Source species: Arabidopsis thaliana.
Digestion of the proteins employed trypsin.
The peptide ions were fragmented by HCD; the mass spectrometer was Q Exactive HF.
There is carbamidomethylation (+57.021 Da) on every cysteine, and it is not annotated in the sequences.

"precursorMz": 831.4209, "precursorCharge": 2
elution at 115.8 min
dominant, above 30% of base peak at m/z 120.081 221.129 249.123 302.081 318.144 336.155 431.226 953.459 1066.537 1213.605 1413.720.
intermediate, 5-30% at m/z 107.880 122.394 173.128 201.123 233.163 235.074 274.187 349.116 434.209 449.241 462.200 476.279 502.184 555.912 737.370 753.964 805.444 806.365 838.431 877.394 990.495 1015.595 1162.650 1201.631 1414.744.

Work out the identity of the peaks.
737.370 y(6); 838.431 y(7); 953.459 y(8); 1066.537 y(9); 1213.605 y(10); 1413.720 y(12); 249.123 b(2); 336.155 b(3); 449.241 b(4); 318.144 b(3)-H2O; 431.226 b(4)-H2O; 221.129 a(2); 173.128 int. SI-CO; 201.123 int. SI; 120.081 imm F

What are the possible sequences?
TFSIFIDTFNSLEK [very strong]

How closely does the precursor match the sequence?
The calculated m/z comes out at 831.4247, for an error of -4.6 ppm.

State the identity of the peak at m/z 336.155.
That's b(3) at m/z 336.155, in other words the first 3 residues (TFS), charge 1+.

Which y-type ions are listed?
y6, y7, y8, y9, y10 and y12.

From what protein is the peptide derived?
UDP-glycosyltransferase 84A2 (UGT84A2, Q9LVF0), residues 219 to 232; number of other genes with the same peptide: 2.